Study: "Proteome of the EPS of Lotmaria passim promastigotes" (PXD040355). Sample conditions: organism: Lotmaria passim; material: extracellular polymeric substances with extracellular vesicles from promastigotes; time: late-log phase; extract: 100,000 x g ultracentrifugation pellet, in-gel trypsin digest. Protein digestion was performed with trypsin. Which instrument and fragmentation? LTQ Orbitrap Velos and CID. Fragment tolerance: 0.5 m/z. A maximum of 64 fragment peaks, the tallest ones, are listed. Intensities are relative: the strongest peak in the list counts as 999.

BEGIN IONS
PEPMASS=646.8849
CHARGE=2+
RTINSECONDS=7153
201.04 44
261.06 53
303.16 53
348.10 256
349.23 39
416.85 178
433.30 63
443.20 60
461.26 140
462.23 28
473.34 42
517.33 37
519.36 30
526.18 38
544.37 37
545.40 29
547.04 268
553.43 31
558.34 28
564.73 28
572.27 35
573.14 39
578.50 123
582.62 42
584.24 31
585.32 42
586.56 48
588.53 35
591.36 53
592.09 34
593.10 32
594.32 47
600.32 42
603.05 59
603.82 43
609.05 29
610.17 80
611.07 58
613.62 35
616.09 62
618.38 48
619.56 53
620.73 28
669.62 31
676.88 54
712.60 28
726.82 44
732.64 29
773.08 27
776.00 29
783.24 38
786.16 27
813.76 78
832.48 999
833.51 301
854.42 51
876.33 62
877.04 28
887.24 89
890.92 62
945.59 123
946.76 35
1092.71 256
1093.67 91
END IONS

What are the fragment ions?
y7 (832.48) | y7 iso1 (833.51) | y9 2+ (547.04) | y9 (1092.71) | b3 (348.10) | y7 2+ (416.85) | b4 (461.26) | y8 (945.59) | y9 iso1 (1093.67) | a4 (433.30) | b4-H2O (443.20) | b2 (201.04) | y8 iso1 (946.76) | b5 (558.34) | b4 iso1 (462.23)

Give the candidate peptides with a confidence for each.
SIFLPLNTFLK
Confidence: 0.98

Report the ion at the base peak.
Peak m/z 832.48 -> y7: the last 7 residues (PLNTFLK), charge 1+.